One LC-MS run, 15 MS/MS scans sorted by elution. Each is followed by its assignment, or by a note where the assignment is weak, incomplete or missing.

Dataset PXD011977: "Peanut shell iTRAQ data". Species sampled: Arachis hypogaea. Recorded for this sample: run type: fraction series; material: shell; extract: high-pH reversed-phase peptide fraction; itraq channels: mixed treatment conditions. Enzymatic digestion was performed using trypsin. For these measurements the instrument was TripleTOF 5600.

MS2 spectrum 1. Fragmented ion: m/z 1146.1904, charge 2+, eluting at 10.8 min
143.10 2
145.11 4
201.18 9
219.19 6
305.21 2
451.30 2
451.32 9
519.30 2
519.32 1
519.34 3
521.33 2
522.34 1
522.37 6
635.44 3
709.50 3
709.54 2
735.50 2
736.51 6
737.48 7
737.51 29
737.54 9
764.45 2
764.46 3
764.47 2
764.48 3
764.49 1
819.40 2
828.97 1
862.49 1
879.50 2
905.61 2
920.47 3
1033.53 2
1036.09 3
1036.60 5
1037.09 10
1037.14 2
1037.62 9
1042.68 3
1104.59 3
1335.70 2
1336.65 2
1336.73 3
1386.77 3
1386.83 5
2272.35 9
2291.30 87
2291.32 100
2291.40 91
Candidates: {"[iTRAQ8plex]-K[iTRAQ8plex]PAHLVTGDELAK[iTRAQ8plex]": "fairly confident"}
Assigned peaks: 305.21 = intact tag | 451.32 = y1 | 519.30 = y7(2+) | 522.34 = y2 | 635.44 = y3 | 709.50 = a1 | 737.51 = b1 | 764.46 = b9(2+) | 764.48 = y4 | 828.97 = b10(2+) | 862.49 = y5-NH3 | 879.50 = y5 | 905.61 = b3 | 1042.68 = b4 | 1386.77 = y10 | 2291.40 = prec

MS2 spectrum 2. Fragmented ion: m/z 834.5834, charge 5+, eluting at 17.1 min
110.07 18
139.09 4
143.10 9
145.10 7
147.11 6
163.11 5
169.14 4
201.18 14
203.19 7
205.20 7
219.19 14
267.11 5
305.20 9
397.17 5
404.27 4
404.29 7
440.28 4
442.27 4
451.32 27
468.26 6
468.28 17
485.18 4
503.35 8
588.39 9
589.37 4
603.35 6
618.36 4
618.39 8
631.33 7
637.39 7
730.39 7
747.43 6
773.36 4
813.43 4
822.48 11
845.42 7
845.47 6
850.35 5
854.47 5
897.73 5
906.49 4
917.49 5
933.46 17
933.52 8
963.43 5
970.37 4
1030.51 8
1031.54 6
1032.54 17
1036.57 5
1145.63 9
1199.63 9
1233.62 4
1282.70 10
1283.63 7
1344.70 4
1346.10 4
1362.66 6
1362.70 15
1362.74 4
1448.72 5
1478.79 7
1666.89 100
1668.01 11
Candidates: {"[iTRAQ8plex]-VVDEGEVLHPVPEEEHEVEEYHDAQDEHHK[iTRAQ8plex]": "fairly confident"}
Assigned peaks: 110.07 = imm(H) | 404.27 = b1 | 451.32 = y1 | 485.18 = PEEE internal | 503.35 = b2 | 588.39 = y2 | 618.39 = b3 | 747.43 = b4 | 854.47 = y4 | 897.73 = y19(3+) | 917.49 = b14(2+) | 933.46 = b6 | 1032.54 = b7 | 1145.63 = b8 | 1282.70 = b9 | 1283.63 = y8 | 1346.10 = y19(2+) | 1478.79 = b11

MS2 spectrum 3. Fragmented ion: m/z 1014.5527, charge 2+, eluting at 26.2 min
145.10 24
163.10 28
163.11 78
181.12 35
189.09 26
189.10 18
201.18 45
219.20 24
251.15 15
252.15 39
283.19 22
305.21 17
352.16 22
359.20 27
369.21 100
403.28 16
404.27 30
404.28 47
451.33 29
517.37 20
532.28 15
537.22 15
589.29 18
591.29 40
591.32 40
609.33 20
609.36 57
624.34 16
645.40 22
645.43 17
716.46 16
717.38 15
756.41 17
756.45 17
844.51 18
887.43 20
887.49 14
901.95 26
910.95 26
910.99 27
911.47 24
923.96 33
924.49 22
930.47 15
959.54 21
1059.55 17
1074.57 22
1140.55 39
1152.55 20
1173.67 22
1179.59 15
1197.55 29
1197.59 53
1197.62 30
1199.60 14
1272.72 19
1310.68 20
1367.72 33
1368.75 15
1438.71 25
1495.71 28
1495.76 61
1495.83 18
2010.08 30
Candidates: {"[iTRAQ8plex]-VLQAQDDVVSSMK[iTRAQ8plex]": "fairly confident"}
Assigned peaks: 305.21 = intact tag | 404.28 = b1 | 451.33 = y1 | 517.37 = b2 | 645.43 = b3 | 716.46 = b4 | 756.41 = y4 | 844.51 = b5 | 959.54 = b6 | 1074.57 = b7 | 1173.67 = b8 | 1272.72 = b9

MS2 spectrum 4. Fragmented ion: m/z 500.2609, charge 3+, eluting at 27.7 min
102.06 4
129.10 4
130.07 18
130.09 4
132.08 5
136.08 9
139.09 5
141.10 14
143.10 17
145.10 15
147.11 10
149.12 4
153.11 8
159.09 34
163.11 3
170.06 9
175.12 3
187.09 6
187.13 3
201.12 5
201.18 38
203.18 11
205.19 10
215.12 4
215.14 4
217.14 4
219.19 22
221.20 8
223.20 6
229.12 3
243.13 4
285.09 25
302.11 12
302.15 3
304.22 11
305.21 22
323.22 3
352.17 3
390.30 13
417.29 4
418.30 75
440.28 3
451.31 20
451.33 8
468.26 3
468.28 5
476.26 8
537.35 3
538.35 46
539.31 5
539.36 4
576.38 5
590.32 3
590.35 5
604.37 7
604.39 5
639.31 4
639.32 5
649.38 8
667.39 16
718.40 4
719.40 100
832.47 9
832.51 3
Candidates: {"[iTRAQ8plex]-YASSFYGPFR": "fairly confident"}
Assigned peaks: 136.08 = imm(Y) | 175.12 = y1 | 305.21 = intact tag | 440.28 = a1 | 468.28 = b1 | 476.26 = y4 | 539.31 = b2 | 639.32 = y5

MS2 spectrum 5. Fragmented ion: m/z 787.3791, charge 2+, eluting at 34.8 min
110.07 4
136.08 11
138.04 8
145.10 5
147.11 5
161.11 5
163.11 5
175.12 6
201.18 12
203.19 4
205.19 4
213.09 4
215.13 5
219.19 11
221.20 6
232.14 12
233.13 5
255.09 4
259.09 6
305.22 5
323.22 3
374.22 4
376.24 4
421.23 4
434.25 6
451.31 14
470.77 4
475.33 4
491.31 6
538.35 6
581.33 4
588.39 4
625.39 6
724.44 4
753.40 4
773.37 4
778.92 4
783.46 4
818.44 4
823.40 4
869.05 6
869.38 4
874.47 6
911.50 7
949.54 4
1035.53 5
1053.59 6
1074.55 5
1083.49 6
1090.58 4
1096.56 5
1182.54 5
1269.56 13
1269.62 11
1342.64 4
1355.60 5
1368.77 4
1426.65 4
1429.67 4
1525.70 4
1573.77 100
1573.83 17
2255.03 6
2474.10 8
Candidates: {"[iTRAQ8plex]-SVMESLFEDGR": "fairly confident"}
From protein: Pentatricopeptide repeat-containing protein (Ahy_B09g096424, A0A444XKH5)
Assigned peaks: 175.12 = y1 | 232.14 = y2 | 305.22 = intact tag | 491.31 = b2 | 823.40 = y7 | 1083.49 = y9 | 1182.54 = y10 | 1342.64 = b9 | 1573.77 = prec

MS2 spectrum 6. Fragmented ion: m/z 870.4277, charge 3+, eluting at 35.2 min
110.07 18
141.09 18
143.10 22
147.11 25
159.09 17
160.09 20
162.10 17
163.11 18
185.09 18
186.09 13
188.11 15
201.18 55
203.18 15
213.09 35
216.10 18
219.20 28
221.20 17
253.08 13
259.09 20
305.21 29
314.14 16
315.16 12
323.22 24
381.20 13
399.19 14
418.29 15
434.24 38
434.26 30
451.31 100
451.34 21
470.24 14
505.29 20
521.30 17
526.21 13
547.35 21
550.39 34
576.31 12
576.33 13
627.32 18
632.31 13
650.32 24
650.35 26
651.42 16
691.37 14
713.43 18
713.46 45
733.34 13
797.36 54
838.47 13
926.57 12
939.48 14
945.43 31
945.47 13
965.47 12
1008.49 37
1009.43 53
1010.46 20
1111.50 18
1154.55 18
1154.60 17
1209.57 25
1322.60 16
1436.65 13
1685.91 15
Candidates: {"[iTRAQ8plex]-ESEM[Oxidation]PDPSELFTNVYVK[iTRAQ8plex]": "confident"}
From protein: Pyruvate dehydrogenase E1 component subunit alpha (Ahy_A03g011010, A0A444ZV61)
Assigned peaks: 305.21 = intact tag | 314.14 = PSE internal | 315.16 = TNV internal | 434.26 = b1 | 451.31 = y1 | 505.29 = y6-H2O(2+) | 521.30 = b2 | 550.39 = y2 | 632.31 = b3-H2O | 650.32 = b3 | 713.46 = y3 | 797.36 = b4 | 926.57 = y5 | 945.47 = b6-CH4SO | 1009.43 = b6 | 1322.60 = b9

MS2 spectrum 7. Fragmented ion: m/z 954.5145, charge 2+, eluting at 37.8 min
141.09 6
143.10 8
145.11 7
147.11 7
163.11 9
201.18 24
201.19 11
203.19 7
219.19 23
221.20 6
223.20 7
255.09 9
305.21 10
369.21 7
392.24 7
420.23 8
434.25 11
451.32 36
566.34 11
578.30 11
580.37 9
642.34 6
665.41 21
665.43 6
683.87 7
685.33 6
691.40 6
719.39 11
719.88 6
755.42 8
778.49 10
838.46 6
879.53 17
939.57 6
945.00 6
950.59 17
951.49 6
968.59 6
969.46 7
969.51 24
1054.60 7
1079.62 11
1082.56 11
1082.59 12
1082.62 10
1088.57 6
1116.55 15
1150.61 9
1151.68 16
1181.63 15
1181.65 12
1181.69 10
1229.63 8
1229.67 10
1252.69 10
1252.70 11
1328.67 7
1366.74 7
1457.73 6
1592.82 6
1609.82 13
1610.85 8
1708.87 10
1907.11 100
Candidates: {"[iTRAQ8plex]-SGELFDYIVEK[iTRAQ8plex]": "fairly confident"}
From protein: non-specific serine/threonine protein kinase (Ahy_A04g017606, A0A445DBL6)
Assigned peaks: 305.21 = intact tag | 392.24 = b1 | 451.32 = y1 | 578.30 = b3 | 580.37 = y2 | 691.40 = b4 | 838.46 = b5 | 1088.57 = a7 | 1116.55 = b7 | 1229.63 = b8 | 1328.67 = b9 | 1457.73 = b10

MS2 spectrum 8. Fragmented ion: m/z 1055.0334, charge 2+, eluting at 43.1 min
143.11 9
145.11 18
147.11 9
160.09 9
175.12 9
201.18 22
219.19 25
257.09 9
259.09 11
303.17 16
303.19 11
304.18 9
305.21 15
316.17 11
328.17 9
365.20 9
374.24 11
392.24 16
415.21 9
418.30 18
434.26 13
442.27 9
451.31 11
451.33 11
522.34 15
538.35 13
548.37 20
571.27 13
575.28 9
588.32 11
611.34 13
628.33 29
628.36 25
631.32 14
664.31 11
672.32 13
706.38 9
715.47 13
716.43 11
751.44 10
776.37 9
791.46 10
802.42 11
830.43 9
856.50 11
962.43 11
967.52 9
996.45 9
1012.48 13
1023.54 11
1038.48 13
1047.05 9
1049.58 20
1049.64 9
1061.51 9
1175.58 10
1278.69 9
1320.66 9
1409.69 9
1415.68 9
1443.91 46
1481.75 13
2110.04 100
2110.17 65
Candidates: {"[iTRAQ8plex]-EIGNAFSELTDPIDQR": "tentative", "[iTRAQ8plex]-ELGNAFSELTDPIDQR": "tentative"}
The I/L forms fit the peaks equally well.
Assigned peaks (first sequence): 175.12 = y1 | 303.17 = y2 | 305.21 = intact tag | 434.26 = b1 | 628.33 = y5 | 1023.54 = b7 | 1320.66 = y11 | 1481.75 = b11

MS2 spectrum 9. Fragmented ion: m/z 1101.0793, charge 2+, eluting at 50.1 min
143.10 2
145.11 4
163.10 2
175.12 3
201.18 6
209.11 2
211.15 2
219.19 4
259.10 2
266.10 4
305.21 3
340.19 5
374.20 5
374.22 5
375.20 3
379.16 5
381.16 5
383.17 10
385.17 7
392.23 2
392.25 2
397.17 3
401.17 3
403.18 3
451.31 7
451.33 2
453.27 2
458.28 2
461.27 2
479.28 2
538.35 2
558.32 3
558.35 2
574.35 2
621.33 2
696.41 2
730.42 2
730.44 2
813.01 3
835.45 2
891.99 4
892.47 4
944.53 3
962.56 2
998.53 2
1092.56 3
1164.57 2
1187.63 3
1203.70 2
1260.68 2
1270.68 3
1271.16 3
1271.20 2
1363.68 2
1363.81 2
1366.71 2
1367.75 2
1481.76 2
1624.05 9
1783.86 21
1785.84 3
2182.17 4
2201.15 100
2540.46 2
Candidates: {"[iTRAQ8plex]-SSINEYLQELVYSPVR": "fairly confident"}
Assigned peaks: 175.12 = y1 | 305.21 = intact tag | 392.25 = b1 | 458.28 = y4 | 461.27 = b2-H2O | 479.28 = b2 | 574.35 = b3-H2O | 621.33 = y5 | 835.45 = b5 | 944.53 = y8-H2O | 962.56 = y8 | 998.53 = b6 | 1092.56 = prec-NH3(2+) | 1203.70 = y10 | 1366.71 = y11 | 1481.76 = b10

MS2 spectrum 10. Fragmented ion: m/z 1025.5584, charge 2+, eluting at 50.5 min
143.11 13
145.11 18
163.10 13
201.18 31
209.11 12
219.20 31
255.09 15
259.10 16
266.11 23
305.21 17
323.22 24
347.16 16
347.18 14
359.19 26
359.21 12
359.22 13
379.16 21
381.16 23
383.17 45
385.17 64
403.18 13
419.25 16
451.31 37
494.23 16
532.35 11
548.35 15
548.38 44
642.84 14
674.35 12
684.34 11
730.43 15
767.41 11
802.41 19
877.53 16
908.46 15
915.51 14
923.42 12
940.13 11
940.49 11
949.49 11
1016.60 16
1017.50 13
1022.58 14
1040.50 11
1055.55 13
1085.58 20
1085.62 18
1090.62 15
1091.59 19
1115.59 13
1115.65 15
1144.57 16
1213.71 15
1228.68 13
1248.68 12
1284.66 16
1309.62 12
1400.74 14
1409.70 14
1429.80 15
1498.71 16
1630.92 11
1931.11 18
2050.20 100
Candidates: {"[iTRAQ8plex]-TSESLLSLLQLSDSPR": "fairly confident"}
From protein: (+)-neomenthol dehydrogenase (Ahy_A02g009446, A0A445EH43)
Assigned peaks: 359.21 = y3 | 674.35 = y6 | 802.41 = y7 | 915.51 = y8 | 1016.60 = prec-H2O(2+) | 1022.58 = b7 | 1115.59 = y10 | 1228.68 = y11

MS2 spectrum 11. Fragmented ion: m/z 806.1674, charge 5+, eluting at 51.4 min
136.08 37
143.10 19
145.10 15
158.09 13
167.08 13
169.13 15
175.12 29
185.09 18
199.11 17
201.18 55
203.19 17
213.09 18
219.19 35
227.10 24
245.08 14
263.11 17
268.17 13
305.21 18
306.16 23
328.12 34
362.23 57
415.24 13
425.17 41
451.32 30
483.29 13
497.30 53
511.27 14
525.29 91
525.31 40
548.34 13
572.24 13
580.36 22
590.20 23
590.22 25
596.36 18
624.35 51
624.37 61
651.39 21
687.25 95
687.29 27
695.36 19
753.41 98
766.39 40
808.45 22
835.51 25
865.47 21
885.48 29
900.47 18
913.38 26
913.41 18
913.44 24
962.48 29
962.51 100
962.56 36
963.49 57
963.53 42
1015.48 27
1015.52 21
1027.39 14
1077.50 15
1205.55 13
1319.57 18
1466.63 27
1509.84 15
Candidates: {"[iTRAQ8plex]-GYVEFDESPPDDFDPENPYK[iTRAQ8plex]DPVAFLEMR": "confident"}
Assigned peaks: 136.08 = imm(Y) | 158.09 = y1-NH3 | 175.12 = y1 | 268.17 = PVA internal | 305.21 = intact tag | 306.16 = y2 | 328.12 = PDD internal | 362.23 = b1 | 415.24 = PVAF internal | 425.17 = PPDD internal | 497.30 = a2 | 525.29 = b2 | 572.24 = PPDDF internal | 590.20 = PDDFD internal | 596.36 = a3 | 624.37 = b3 | 687.25 = PPDDFD internal | 695.36 = y5 | 753.41 = b4 | 766.39 = y6 | 808.45 = PYK[iTRAQ8plex]D internal | 865.47 = y7 | 885.48 = y12(2+) | 900.47 = b5 | 962.51 = y8 | 1015.52 = b6 | 1509.84 = y10

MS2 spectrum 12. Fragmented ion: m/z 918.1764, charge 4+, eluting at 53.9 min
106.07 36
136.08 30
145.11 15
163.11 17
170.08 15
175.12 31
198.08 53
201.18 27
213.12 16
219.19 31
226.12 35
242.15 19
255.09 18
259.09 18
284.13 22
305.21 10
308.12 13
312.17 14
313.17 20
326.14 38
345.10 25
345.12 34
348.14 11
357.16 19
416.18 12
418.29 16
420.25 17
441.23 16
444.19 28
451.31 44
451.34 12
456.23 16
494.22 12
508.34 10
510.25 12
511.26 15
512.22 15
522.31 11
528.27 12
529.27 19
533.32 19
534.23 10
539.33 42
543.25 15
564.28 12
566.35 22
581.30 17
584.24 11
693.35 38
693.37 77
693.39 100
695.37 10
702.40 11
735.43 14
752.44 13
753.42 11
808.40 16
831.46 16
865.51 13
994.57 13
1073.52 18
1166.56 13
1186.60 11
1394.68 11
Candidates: {"[Acetyl]-AVSDGSPTPQMVGNAFVEQYYSILHQDPGQVHR": "tentative"}
Assigned peaks: 136.08 = imm(Y) | 175.12 = y1 | 213.12 = b2 | 312.17 = y2 | 693.37 = y6 | 808.40 = y7 | 1073.52 = y9 | 1186.60 = y10

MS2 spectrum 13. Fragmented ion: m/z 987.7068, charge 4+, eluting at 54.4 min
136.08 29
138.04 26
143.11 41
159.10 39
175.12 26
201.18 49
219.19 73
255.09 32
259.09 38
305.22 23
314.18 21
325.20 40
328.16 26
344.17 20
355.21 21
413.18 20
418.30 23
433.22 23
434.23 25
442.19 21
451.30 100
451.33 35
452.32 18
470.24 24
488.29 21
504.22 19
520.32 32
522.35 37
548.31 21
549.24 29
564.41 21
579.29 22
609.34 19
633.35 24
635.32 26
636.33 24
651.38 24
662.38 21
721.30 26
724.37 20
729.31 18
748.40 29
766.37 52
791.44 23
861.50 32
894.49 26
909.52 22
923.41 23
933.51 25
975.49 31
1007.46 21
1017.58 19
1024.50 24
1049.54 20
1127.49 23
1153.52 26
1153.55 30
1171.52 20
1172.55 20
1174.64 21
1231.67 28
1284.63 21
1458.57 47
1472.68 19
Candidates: {"[iTRAQ8plex]-TNDMMDDENALLQQALAMSM[Oxidation]DDPAINQEAK[iTRAQ8plex]": "doubtful", "[iTRAQ8plex]-TNDMMDDENALLQQALAM[Oxidation]SMDDPAINQEAK[iTRAQ8plex]": "doubtful", "[iTRAQ8plex]-TNDMM[Oxidation]DDENALLQQALAMSMDDPAINQEAK[iTRAQ8plex]": "doubtful"}
The site of the modification is ambiguous.
Assigned peaks (first sequence): 451.33 = y1 | 522.35 = y2 | 635.32 = b3 | 636.33 = y9-H2O(2+) | 651.38 = y3 | 766.37 = b4 | 1127.49 = b7 | 1174.64 = y8

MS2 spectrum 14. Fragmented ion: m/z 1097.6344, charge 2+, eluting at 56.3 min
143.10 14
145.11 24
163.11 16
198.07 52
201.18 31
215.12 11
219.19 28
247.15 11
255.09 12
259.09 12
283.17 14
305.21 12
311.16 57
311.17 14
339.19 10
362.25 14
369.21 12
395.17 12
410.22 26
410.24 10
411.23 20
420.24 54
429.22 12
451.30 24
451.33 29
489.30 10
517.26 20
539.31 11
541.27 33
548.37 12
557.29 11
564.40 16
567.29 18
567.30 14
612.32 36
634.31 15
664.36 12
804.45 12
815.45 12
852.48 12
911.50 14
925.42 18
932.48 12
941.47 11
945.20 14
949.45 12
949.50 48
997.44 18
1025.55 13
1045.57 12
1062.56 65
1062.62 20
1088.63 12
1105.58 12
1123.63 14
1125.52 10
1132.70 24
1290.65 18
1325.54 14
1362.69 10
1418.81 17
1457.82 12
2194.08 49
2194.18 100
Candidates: {"[iTRAQ8plex]-DFPLGDLPMLQVLK[iTRAQ8plex]": "confident"}
Assigned peaks: 305.21 = intact tag | 420.24 = b1 | 451.33 = y1 | 539.31 = a2 | 564.40 = y2 | 567.30 = b2 | 664.36 = b3 | 949.50 = b6 | 1062.56 = b7 | 1088.63 = prec-H2O(2+) | 1132.70 = y7 | 1290.65 = b9

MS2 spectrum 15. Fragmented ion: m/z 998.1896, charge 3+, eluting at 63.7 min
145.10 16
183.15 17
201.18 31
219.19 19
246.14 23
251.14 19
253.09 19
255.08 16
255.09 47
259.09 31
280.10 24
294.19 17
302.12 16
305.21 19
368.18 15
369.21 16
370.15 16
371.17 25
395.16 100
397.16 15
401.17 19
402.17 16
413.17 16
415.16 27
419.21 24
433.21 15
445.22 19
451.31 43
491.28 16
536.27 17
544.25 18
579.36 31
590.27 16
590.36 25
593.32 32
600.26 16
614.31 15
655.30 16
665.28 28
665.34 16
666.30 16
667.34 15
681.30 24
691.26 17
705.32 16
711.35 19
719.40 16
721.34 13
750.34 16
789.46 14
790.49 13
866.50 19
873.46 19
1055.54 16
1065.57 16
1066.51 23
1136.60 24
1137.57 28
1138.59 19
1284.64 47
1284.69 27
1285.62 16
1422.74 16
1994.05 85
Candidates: {"[iTRAQ8plex]-WVEFAEAFPLTLESNFENLK[iTRAQ8plex]": "fairly confident"}
Assigned peaks: 305.21 = intact tag | 451.31 = y1 | 491.28 = b1 | 590.36 = b2 | 719.40 = b3 | 789.46 = y4-H2O | 790.49 = y4-NH3 | 866.50 = b4 | 1055.54 = y16-NH3(2+) | 1066.51 = b6 | 1137.57 = b7 | 1138.59 = y7-NH3 | 1284.64 = b8 | 1284.69 = y8